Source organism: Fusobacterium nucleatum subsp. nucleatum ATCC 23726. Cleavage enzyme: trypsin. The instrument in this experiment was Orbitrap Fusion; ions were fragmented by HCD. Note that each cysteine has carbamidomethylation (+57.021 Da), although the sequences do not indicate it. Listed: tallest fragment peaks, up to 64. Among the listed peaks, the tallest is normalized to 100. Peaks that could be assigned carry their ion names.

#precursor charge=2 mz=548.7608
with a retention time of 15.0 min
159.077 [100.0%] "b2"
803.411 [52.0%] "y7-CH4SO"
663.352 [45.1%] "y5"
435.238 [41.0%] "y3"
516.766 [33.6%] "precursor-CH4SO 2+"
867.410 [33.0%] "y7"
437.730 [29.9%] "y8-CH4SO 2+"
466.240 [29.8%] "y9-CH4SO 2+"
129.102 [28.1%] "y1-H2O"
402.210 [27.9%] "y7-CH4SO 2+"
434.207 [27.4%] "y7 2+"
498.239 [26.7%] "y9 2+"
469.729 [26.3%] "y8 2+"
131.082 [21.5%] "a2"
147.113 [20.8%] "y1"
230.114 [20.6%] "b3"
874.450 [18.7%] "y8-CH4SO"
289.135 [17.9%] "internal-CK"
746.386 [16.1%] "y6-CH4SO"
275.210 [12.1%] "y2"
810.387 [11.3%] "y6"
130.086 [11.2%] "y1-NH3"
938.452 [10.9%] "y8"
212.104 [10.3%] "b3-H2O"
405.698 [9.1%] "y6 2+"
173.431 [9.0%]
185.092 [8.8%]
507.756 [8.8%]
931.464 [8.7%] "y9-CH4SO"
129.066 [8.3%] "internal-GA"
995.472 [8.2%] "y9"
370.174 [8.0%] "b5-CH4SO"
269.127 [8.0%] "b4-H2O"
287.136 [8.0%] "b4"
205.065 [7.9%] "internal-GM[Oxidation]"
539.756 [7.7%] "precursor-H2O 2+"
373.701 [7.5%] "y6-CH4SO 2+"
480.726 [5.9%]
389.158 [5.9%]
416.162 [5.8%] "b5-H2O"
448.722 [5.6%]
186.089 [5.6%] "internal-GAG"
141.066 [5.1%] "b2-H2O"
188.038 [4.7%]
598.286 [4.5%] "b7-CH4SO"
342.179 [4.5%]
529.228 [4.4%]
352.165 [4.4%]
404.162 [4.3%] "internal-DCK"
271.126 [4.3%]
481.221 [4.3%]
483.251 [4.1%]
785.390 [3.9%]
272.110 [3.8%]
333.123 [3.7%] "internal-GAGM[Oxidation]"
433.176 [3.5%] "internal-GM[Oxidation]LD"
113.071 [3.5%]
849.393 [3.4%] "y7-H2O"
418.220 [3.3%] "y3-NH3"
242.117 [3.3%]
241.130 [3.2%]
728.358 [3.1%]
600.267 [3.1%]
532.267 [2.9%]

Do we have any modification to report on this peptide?
Yes. The peptide carries the following: oxidation on M5.

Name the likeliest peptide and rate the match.
1) TGAGM[Oxidation]LDCKK: confident, 99%

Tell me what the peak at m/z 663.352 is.
The ion at m/z 663.352 is y5, corresponding to the last 5 residues (LDCKK), charge 1+.

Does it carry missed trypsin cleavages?
Yes; the enzyme missed 1, after K9.

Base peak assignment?
mz=159.077; ion=b2; description=the first 2 residues (TG), charge 1+